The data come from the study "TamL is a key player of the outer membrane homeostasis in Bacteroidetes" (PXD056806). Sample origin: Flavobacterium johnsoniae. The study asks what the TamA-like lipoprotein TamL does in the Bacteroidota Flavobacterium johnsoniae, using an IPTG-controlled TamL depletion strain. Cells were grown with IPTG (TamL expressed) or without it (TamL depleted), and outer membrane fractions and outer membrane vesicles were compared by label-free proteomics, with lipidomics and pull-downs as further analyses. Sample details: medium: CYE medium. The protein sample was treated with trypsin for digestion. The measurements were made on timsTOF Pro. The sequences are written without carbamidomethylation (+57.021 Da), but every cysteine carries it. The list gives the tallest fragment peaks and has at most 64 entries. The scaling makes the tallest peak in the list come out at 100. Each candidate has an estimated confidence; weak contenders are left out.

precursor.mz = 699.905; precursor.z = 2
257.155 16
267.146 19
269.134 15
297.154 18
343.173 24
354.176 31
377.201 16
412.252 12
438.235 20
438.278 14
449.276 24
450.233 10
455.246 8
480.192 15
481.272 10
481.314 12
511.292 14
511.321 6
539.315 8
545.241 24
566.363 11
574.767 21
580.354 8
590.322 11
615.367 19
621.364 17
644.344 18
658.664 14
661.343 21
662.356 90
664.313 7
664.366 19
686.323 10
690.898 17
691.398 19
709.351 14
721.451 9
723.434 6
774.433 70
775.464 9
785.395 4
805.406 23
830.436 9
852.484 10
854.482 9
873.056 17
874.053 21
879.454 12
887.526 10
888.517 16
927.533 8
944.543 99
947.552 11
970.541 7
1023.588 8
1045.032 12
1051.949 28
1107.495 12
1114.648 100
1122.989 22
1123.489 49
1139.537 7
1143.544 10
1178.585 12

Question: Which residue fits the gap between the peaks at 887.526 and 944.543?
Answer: The residue mass of glycine (G) is 57.021, which matches the gap of 57.017.

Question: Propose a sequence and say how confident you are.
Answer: NGLGIGILNAVTEK - almost certain, 99%

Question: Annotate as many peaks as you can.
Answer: 377.201 [y_3]; 661.343 [y_6]; 774.433 [y_7]; 887.526 [y_8]; 944.543 [y_9]; 1114.648 [y_11]; 852.484 [b_9]; 927.533 [y_9-NH3]; 267.146 [b_3-H2O]; 438.235 [b_5-NH3]; 690.898 [parent-H2O^2+]; 691.398 [parent-NH3^2+]; 412.252 [int ILNA]